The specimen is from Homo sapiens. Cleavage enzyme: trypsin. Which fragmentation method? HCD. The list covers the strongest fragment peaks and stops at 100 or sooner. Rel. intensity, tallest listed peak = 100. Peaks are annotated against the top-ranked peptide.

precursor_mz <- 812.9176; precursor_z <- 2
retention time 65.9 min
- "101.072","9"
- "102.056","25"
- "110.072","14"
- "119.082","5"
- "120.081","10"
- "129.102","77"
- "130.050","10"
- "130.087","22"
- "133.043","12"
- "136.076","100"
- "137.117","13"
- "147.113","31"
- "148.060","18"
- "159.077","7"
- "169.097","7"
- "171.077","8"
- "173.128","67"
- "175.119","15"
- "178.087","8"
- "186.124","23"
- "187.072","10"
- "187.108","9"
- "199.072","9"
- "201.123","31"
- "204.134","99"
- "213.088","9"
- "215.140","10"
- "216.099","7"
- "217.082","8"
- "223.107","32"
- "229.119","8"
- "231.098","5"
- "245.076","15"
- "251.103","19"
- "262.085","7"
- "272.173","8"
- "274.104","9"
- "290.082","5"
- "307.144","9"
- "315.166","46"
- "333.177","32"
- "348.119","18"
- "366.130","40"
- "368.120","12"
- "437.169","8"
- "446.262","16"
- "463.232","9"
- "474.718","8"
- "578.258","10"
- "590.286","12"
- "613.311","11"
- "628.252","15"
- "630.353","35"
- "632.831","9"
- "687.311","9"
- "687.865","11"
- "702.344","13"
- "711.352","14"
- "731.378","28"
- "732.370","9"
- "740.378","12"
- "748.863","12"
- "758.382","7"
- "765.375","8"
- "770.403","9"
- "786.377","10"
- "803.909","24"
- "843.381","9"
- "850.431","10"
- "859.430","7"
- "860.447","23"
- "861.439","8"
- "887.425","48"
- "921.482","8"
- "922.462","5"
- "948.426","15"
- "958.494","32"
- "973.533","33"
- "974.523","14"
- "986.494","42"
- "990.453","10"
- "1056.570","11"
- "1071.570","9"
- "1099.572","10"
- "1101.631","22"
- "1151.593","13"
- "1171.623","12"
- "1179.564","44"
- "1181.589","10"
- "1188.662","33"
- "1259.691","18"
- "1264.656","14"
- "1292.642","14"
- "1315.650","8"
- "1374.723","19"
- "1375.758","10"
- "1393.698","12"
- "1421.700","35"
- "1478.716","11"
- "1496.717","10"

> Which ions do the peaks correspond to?
147.113	y1
204.134	y2
333.177	y3
446.262	y4
860.447	y7
973.533	y8
1101.631	y9
1188.662	y10
1259.691	y11
630.353	y11²⁺
1374.723	y12
687.865	y12²⁺
731.378	y13²⁺
251.103	b2
366.130	b3
437.169	b4
765.375	b7
921.482	b8
1179.564	b10
590.286	b10²⁺
1292.642	b11
1421.700	b12
711.352	b12²⁺
1478.716	b13
129.102	y1-H2O
130.087	y1-NH3
186.124	y2-H2O
187.108	y2-NH3
315.166	y3-H2O
1171.623	y10-NH3
348.119	b3-H2O
702.344	b12-H2O²⁺
223.107	a2
1264.656	a11
1393.698	a12
803.909	parent-H2O²⁺
159.077	AS internal
187.072	DA internal
274.104	SDA internal
102.056	Imm-E
136.076	Imm-Y

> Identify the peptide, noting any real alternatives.
YSDASKLREEIEGK (99%)

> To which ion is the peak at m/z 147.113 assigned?
Peak at m/z 147.113, assigned y1: the last residue (K), charge 1+.

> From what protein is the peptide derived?
Periostin (POSTN, Q15063), residues 116 to 129.